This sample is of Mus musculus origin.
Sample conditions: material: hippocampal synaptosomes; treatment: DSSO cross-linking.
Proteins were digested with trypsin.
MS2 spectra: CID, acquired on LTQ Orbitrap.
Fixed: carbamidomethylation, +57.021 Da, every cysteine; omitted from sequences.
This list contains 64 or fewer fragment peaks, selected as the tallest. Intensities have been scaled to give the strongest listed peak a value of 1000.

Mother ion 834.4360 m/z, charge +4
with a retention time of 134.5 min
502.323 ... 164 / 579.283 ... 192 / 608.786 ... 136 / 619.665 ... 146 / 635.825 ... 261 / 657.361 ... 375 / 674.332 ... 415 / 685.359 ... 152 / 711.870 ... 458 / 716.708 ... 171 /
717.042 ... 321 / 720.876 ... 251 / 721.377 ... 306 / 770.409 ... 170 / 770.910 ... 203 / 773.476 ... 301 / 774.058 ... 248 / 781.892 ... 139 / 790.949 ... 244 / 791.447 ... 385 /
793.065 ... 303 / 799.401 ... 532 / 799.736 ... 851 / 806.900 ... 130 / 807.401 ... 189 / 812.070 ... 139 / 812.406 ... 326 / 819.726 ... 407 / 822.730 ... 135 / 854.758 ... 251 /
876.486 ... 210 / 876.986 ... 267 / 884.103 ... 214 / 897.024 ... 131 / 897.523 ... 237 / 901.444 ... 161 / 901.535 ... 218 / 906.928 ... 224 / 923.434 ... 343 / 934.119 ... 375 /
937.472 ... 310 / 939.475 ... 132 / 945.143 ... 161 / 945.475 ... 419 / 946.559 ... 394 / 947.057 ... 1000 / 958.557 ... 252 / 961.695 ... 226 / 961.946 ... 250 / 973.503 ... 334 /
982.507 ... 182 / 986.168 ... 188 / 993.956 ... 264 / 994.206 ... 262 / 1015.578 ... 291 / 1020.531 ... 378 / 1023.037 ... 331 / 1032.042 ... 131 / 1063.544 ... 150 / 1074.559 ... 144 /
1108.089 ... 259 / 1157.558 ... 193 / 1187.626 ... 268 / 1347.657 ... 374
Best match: IVVHMAHALKP(ox)GEFGLASICN(deam)GGGGASALLIEK
Probability: 45%
Competing matches: IVVHM(ox)AHALKPGEFGLASICN(deam)GGGGASALLIEK, probability 40%
Positional isomers that this scan does not fully resolve.
Annotated peaks for the first candidate:
y_4: 502.323
y_7: 773.476
y_9: 901.535
y_10: 958.557
y_11: 1015.578
y_13: 1187.626
y_14: 1347.657
y_14++: 674.332
b_20++: 1074.559
b_20+++: 716.708
b_22+++: 774.058
b_23+++: 793.065
b_24+++: 812.070
b_26+++: 854.758
b_29+++: 945.143
b_31+++: 1020.531
b_32+++: 1063.544
b_7-H2O: 770.409
b_20+++ 13C: 717.042
b_24+++ 13C: 812.406
b_29+++ 13C: 945.475